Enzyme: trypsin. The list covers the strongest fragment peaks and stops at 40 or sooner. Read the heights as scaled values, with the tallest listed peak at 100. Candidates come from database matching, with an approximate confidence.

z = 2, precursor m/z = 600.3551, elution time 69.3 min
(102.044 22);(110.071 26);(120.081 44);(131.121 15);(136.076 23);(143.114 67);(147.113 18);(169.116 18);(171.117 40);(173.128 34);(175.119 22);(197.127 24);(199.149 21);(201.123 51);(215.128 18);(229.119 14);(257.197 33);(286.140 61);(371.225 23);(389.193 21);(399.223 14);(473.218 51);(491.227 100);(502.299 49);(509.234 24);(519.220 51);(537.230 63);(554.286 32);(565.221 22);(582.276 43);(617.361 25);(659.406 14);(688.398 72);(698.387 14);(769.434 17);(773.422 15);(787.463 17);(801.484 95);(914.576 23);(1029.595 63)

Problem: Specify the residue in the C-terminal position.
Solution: The residue is arginine (R).

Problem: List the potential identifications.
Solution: AVDILADILTR (very strong, 99%)

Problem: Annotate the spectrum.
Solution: 175.119 is y(1); 286.140 is b(3); 399.223 is b(4); 617.361 is y(5); 688.398 is y(6); 801.484 is y(7); 914.576 is y(8); 1029.595 is y(9)